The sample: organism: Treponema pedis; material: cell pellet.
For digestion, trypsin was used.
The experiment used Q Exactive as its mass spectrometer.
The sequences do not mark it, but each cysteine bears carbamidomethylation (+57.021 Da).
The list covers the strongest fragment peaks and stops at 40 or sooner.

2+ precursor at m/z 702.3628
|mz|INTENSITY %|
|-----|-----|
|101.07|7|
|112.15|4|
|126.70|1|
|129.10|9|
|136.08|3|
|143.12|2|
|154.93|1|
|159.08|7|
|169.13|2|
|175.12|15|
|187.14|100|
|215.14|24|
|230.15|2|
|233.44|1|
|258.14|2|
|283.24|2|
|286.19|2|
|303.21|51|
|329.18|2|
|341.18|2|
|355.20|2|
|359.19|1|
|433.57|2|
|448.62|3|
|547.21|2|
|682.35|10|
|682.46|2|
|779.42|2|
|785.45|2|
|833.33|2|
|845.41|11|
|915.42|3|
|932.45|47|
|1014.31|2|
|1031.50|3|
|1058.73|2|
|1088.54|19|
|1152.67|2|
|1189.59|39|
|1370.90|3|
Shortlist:
1) TITGVSYYTDKR: very strong
Mods: none; Mass error: +1.3 ppm; Share of listed intensity explained: 84%; Bonds covered: 7 of 11; From protein: Peptidase S9 prolyl oligopeptidase active sitedomain-containing protein (TPE_2272, S6A4T1); Neutral mass: 1402.711 Da; Order taken from the database: T1-I2, G4-V5, Y8-D10
Explained peaks:
- y1, 175.12
- y2, 303.21
- y5, 682.35
- y6, 845.41
- y7, 932.45
- y9, 1088.54
- y10, 1189.59
- b2, 215.14
- y2-NH3, 286.19
- y7-NH3, 915.42
- b4-H2O, 355.20
- a2, 187.14
- int TG, 159.08
- int TGV, 258.14
- imm(Y), 136.08